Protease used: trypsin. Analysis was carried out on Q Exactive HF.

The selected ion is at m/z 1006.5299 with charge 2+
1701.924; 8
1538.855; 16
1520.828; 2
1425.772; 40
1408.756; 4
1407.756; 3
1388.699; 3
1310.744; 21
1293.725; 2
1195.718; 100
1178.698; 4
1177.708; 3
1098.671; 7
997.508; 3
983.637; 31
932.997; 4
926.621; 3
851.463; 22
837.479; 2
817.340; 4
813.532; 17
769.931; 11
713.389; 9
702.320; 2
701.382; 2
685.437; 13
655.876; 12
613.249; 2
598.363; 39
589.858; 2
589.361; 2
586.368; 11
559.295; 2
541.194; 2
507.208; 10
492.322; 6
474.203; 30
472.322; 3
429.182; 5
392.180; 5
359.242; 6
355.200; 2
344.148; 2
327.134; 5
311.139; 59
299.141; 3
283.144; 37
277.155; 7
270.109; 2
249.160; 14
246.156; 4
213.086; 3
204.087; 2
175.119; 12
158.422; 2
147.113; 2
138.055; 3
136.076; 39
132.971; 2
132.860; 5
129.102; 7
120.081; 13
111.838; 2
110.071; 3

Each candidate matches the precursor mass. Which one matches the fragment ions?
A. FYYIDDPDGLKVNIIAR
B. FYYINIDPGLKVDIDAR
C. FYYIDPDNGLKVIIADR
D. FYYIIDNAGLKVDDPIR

The answer is A. Number of matched b and y ions: 26 for A, 11 for B, 14 for C and 10 for D.

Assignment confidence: 99%
Peak assignments:
| m/z | ion |
|---|---|
| 1195.718 | y11 |
| 311.139 | b2 |
| 1425.772 | y13 |
| 136.076 | Y immonium |
| 598.363 | y11++ |
| 283.144 | a2 |
| 983.637 | y9 |
| 474.203 | b3 |
| 851.463 | y15++ |
| 1310.744 | y12 |
| 813.532 | y7 |
| 1538.855 | y14 |
| 249.160 | int(YI-CO) |
| 120.081 | F immonium |
| 685.437 | y6 |
| 655.876 | y12++ |
| 175.119 | y1 |
| 586.368 | y5 |
| 769.931 | y14++ |
| 507.208 | int(YIDD) |
| 713.389 | y13++ |
| 1701.924 | y15 |
| 277.155 | int(YI) |
| 1098.671 | y10 |
| 492.322 | y9++ |
| 359.242 | y3 |
| 392.180 | int(YID) |
| 327.134 | int(YY) |
| 1178.698 | y11-NH3 |
| 246.156 | y2 |
| 817.340 | b6 |
| 932.997 | y16++ |
| 1408.756 | y13-NH3 |
| 926.621 | y8 |
| 213.086 | int(DP) |
| 1407.756 | y13-H2O |
| 472.322 | y4 |
| 299.141 | int(YY-CO) |
| 1177.708 | y11-H2O |
| 344.148 | int(IDD) |
| 702.320 | b5 |
| 589.858 | y11-H2O++ isotope |
| 270.109 | int(PDG) |
| 1293.725 | y12-NH3 |
| 589.361 | y11-H2O++ |